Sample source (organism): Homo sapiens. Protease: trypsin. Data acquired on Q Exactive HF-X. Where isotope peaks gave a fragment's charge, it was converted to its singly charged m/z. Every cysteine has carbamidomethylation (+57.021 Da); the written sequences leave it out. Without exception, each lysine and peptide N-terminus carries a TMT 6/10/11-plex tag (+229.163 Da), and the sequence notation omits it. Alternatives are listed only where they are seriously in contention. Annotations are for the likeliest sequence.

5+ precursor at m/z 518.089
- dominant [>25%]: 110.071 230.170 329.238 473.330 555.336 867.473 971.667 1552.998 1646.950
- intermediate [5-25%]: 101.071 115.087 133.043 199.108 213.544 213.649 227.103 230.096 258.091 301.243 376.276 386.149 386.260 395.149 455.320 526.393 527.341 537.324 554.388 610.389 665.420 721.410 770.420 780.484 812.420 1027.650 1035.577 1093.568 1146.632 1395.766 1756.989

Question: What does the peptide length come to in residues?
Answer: Residue count: 16.

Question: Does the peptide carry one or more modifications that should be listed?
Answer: Nope.

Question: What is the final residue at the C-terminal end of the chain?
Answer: Lysine, symbol K.

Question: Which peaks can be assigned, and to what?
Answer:
101.071  imm. Q
110.071  imm. H
133.043  imm. C(cam)
199.108  int PE-CO
227.103  int PE
230.096  int PC-CO
230.170  whole tag
258.091  int PC
301.243  a1
329.238  b1
376.276  y1
386.149  int PCQ
395.149  int PCH
455.320  y2-H2O
473.330  y2
527.341  a3
537.324  b3-H2O
554.388  int PKV
555.336  b3
610.389  y3
770.420  y4
780.484  int PKVPE
812.420  b5
867.473  y5
1093.568  y7
1646.950  y10
1756.989  y11-H2O

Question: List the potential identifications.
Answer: VPEPCQPKVPEPCHPK
Estimated probability: 0.99

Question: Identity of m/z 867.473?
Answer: The peak at m/z 867.473 comes from y5, that is, the last 5 residues (PCHPK), charge 1+.